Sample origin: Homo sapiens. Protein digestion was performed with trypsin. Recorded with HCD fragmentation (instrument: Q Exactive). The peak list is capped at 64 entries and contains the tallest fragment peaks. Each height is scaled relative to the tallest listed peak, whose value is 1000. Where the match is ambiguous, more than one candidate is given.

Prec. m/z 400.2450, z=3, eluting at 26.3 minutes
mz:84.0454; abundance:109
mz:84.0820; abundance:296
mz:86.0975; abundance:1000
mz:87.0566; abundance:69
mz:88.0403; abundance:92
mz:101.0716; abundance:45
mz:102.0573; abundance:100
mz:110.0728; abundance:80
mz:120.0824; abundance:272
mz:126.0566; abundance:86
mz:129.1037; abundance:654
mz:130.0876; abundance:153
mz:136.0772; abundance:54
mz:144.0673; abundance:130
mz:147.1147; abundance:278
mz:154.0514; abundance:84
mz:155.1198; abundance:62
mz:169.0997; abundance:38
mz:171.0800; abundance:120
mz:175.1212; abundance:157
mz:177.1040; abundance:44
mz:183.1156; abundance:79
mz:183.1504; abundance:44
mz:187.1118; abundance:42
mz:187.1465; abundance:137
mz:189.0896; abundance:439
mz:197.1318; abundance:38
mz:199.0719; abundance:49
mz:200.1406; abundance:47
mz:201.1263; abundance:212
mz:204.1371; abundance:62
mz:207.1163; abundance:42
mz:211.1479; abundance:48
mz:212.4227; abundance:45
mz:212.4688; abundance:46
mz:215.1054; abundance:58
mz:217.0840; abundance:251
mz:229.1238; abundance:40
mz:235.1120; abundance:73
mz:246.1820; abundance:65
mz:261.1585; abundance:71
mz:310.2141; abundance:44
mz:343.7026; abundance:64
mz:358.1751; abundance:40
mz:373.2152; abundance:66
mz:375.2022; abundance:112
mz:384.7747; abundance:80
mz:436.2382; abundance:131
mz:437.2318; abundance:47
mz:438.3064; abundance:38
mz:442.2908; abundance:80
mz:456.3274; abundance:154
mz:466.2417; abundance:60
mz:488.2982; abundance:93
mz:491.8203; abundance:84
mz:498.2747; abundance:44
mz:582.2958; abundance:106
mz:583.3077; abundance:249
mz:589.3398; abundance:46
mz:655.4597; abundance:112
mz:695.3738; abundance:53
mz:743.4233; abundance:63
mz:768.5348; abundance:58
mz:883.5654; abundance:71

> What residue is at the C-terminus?
Lysine, symbol K.

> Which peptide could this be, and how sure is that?
SEVDLAKPLVK
Chance of being right: 99%
Other possibilities: n/a

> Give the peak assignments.
147.1147 = y(1) +K; 246.1820 = y(2) +V; 456.3274 = y(4) +PL; 655.4597 = y(6) +AK; 768.5348 = y(7) +L; 384.7747 = y(7)²⁺; 883.5654 = y(8) +D; 442.2908 = y(8)²⁺; 491.8203 = y(9)²⁺ +V; 217.0840 = b(2) +SE; 129.1037 = y(1)-H2O; 130.0876 = y(1)-NH3; 199.0719 = b(2)-H2O; 189.0896 = a(2); 310.2141 = internal PLV; 84.0454 = imm E-H2O; 84.0820 = imm K-NH3; 86.0975 = imm L/I; 88.0403 = imm D; 102.0573 = imm E

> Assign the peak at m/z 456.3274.
m/z 456.3274, ion y(4), the last 4 residues (PLVK), charge 1+.